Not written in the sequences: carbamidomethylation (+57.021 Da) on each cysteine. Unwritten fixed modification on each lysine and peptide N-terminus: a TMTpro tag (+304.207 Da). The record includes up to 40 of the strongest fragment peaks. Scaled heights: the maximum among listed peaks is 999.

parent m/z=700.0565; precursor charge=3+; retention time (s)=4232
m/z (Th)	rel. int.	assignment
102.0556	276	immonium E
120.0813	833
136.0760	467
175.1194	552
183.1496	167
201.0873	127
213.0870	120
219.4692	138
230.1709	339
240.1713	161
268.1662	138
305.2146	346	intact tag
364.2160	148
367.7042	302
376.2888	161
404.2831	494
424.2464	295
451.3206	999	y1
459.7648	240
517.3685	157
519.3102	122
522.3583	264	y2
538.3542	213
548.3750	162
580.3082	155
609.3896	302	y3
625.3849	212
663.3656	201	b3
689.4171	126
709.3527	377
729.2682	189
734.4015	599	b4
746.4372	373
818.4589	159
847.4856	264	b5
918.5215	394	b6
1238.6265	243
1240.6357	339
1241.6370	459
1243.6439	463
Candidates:
- TQEALALAEEESAK (prob. 99%)
PTMs: only the fixed ones; Calculated monoisotopic mass: 2097.1451 Da; Bond coverage: 7 of 13; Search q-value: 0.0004; Observed mass: 2097.148 Da; Stretches of unproven order: T1-E3, L7-E11

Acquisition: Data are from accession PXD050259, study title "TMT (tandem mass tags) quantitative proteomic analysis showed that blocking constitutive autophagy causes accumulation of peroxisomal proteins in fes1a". Species of origin: Arabidopsis thaliana. Recorded for this sample: material: seedlings; medium: MS solid medium. The digestion used trypsin. Tandem mass spectra were obtained on Q Exactive HF by means of HCD fragmentation.